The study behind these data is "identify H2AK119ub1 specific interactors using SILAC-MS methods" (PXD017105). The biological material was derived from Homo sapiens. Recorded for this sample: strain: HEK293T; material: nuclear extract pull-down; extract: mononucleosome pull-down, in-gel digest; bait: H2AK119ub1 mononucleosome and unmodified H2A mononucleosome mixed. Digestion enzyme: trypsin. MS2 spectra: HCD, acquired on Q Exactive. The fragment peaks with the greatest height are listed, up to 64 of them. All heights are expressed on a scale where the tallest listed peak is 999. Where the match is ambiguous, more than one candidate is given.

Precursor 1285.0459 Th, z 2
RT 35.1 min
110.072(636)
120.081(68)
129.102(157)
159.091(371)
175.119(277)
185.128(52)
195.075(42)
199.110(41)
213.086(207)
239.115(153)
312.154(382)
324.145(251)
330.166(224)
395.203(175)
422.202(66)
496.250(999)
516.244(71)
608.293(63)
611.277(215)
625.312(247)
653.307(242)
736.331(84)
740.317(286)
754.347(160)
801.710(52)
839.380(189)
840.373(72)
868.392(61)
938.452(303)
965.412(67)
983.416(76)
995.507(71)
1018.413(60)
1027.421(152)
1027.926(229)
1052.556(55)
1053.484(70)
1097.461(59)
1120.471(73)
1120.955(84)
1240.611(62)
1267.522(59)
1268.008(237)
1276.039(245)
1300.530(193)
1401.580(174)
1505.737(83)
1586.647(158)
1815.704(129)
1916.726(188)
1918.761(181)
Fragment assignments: 496.25 [y4], 110.07 [immonium H], 312.15 [b3-18], 159.09 [immonium W], 938.45 [y8], 740.32 [y6], 175.12 [y1], 324.15 [internal WH], 1276.04 [precursor-18(2+)], 653.31 [b5], 1027.93 [y18(2+) isotope], 330.17 [b3], 611.28 [y5], 213.09 [b2-18], 1300.53 [y11], 839.38 [y7], 395.20 [y3], 1401.58 [y12], 754.35 [b6], 1586.65 [y14], 239.12 [internal HT], 1027.42 [y18(2+)], 736.33 [b6-18], 983.42 [b8], 1120.47 [y19(2+)], 516.24 [b4], 1053.48 [y9], 965.41 [b8-18], 868.39 [b7], 1018.41 [y18-18(2+)], 1097.46 [b9]
Sequence: ETVWHTNDNATSC(cam)DVVEDTGYR - 0.99
Elemental formula: C106H157N31O42S
Calculated monoisotopic mass: 2568.0823 Da
Matched intensity: 77%
Bond coverage: 17 of 21
Species: Homo sapiens